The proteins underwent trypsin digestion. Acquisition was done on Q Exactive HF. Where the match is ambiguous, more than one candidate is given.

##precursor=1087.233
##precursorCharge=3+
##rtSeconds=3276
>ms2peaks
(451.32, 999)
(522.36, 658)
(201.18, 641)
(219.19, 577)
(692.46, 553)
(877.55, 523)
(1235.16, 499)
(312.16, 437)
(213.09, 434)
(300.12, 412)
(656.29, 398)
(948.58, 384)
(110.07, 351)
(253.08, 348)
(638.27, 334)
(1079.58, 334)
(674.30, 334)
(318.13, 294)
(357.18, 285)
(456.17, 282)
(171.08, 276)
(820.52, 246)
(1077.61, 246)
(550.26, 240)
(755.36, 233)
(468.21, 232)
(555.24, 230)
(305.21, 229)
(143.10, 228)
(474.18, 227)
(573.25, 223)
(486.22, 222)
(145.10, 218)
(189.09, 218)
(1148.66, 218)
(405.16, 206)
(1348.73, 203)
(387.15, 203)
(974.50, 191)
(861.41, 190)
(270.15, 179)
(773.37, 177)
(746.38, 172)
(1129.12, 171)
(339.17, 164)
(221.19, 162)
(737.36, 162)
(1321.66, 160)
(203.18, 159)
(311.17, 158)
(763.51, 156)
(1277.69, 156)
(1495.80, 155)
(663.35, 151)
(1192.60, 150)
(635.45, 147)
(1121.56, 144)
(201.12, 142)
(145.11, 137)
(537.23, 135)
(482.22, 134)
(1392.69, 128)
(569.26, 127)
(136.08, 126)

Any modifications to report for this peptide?
Yes, the peptide carries an iTRAQ 8-plex tag on K30.

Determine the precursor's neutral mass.
3258.677 Da, calculated as (m/z − 1.00728) × 3.

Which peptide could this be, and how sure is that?
  STESSVTVPDVPSIHDLFAEAEAGGAGLAK(itraq8) (99%)

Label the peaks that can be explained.
y1+ 451.32; y2+ 522.36; y3+ 635.45; y4+ 692.46; y5+ 763.51; y6+ 820.52; y7+ 877.55; y8+ 948.58; y9+ 1077.61; y10+ 1148.66; y11+ 1277.69; y12+ 1348.73; y13+ 1495.80; y19++ 1079.58; y20++ 1129.12; y22++ 1235.16; b2+ 189.09; b3+ 318.13; b4+ 405.16; b2-H2O+ 171.08; b3-H2O+ 300.12; b4-H2O+ 387.15; b5-H2O+ 474.18; b6-H2O+ 573.25; b7-H2O+ 674.30; b8-H2O+ 773.37; internal VT 201.12; internal PD 213.09; internal VPD 312.16; internal PSIHD 550.26; internal PSIHDL 663.35; imm(H) 110.07

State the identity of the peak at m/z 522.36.
m/z 522.36 is due to y2+, that is, the last 2 residues (AK), charge 1+.